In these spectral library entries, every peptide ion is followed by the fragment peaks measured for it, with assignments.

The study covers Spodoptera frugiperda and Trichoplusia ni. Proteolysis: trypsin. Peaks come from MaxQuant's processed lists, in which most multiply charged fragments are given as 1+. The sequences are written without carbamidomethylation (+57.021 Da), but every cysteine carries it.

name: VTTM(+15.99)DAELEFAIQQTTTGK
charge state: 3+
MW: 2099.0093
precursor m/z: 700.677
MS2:
120.081 ... 929 (F immonium)
129.102 ... 57 (y1-H2O)
147.113 ... 56 (y1)
157.134 ... 81
173.129 ... 51 (a2)
191.118 ... 54 (FA-CO internal)
201.123 ... 47 (b2)
204.134 ... 209 (y2)
219.113 ... 79 (FA internal)
240.098 ... 62
242.150 ... 111 (IQ internal)
243.133 ... 89 (EL internal)
257.125 ... 92 (QQ internal)
305.182 ... 257 (y3)
364.118 ... 73 (TM(+15.99)D internal)
406.230 ... 311 (y4)
424.181 ... 46
435.154 ... 44 (TM(+15.99)DA internal)
438.744 ... 55 (y8++)
463.146 ... 50 (M(+15.99)DAE internal)
465.164 ... 51 (TTM(+15.99)D internal)
507.280 ... 423 (y5)
518.188 ... 45
536.203 ... 69
546.217 ... 46
564.219 ... 98
617.327 ... 76 (y6-H2O)
618.315 ... 249 (y6-NH3)
635.344 ... 509
647.232 ... 101
665.246 ... 129
677.284 ... 57
682.313 ... 45
728.298 ... 61
728.363 ... 88
745.384 ... 359 (y7-H2O)
746.379 ... 683
760.322 ... 85
763.396 ... 783 (y7)
764.312 ... 204 (b7)
764.413 ... 167
765.297 ... 143
778.336 ... 117
806.324 ... 60
841.417 ... 57
859.386 ... 107 (b8-H2O)
860.404 ... 57
876.480 ... 624 (y8)
877.471 ... 225
878.421 ... 86
889.370 ... 70
907.372 ... 134
930.494 ... 92 (y9-NH3)
942.438 ... 52 (b9-CH4SO)
947.518 ... 639 (y9)
970.423 ... 139
988.431 ... 290 (b9-H2O)
1006.441 ... 1000 (b9)
1077.552 ... 54 (y10-NH3)
1094.586 ... 450 (y10)
1125.492 ... 62
1153.508 ... 198 (b10)
1223.634 ... 62 (y11)
1224.564 ... 142
Chance of being right: 99%